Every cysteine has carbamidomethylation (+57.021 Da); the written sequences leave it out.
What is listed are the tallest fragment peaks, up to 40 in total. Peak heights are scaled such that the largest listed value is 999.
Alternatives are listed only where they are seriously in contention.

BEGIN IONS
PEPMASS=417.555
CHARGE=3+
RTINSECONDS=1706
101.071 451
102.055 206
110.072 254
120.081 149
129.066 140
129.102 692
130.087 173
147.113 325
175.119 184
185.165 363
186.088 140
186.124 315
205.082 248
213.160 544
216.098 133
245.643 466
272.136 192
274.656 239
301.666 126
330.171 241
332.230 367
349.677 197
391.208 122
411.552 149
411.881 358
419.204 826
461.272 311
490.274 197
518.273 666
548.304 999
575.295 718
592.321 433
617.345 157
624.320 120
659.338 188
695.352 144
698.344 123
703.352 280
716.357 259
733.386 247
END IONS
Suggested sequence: DRFVGQSEGKK
Match confidence: 99%
Modified residues: none
Calculated mass: 1249.6415 Da
Share of listed intensity explained: 70%
Protein match: SAFB-like transcription modulator (SLTM, Q9NWH9)
Location: 794-804
Organism: Homo sapiens
Neutral mass: 1249.643 Da
Peak annotations: y(5) = 548.304, b(3) = 419.204, b(5) = 575.295, y(1)-H2O = 129.102, b(4) = 518.273, Q immonium = 101.071, y(3) = 332.230, parent-NH3+++ = 411.881, y(1) = 147.113, int. GK = 186.124, y(4) = 461.272, b(6) = 703.352, y(7)-NH3 = 716.357, y(7) = 733.386, y(6)-NH3++ = 330.171, y(5)++ = 274.656, E immonium = 102.055, b(2) = 272.136, y(6)-NH3 = 659.338, y(1)-NH3 = 130.087, parent-H2O+++ = 411.552, F immonium = 120.081, int. GQ = 186.088, int. QS = 216.098, a(3) = 391.208

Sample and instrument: Species of origin: Homo sapiens. Conditions of this sample: material: glioblastoma cell line cells. Acquired with HCD fragmentation.